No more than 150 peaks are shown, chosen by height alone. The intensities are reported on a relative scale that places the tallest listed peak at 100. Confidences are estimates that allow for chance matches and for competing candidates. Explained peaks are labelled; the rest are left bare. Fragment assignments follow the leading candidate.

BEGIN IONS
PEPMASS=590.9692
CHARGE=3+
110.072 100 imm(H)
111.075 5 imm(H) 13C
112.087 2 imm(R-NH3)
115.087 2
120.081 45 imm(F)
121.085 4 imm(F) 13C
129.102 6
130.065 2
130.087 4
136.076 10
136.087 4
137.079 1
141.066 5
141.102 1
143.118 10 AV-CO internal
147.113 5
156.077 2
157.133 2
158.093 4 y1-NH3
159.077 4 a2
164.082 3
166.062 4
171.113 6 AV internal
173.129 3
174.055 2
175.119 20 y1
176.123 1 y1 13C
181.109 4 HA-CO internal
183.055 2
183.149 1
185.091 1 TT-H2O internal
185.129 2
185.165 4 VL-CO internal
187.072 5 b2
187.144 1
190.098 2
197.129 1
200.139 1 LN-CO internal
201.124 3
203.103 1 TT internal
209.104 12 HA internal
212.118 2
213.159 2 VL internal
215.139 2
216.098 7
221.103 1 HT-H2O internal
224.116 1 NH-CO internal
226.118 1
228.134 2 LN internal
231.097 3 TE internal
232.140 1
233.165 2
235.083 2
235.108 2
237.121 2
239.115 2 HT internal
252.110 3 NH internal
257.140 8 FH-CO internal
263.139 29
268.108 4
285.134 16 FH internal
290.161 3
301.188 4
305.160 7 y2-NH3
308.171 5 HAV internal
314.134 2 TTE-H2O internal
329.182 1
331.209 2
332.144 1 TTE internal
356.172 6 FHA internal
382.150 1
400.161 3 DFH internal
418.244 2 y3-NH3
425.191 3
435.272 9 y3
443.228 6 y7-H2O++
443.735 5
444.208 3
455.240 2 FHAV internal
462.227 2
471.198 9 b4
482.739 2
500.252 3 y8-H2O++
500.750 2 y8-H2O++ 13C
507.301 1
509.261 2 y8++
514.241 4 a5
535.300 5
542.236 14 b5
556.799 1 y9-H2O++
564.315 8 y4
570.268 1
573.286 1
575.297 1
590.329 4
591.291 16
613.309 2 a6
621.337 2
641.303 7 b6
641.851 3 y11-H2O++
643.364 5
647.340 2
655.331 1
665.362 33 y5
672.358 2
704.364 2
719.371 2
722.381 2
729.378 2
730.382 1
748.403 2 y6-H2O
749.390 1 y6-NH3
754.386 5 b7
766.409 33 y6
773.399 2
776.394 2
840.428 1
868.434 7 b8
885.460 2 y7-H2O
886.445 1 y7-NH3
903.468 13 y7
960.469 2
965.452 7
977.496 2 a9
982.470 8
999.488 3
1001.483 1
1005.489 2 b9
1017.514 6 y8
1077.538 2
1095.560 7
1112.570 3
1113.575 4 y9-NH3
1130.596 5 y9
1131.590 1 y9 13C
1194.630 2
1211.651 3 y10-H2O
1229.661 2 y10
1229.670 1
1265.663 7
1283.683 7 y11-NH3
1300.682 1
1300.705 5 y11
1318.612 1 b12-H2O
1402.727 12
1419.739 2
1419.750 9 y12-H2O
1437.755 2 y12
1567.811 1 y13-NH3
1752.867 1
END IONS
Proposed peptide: ADFHAVLNHTTEIFR
Probability correct: 0.99
PTMs: none; Precursor mass error: +0.5 ppm; Bond coverage: 12 of 14; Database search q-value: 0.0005; Order taken from the database: A1-D2, I13-F14

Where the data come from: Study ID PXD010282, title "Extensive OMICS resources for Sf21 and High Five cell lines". Species in the dataset: Spodoptera frugiperda and Trichoplusia ni. Conditions of this sample: strain: Sf21; material: cells; extract: tryptic peptides, high pH reversed-phase prefractionated; method: MaxQuant Andromeda peak list, HCD FTMS. The protease here was trypsin. Note that fragments of known charge are reported as if singly charged.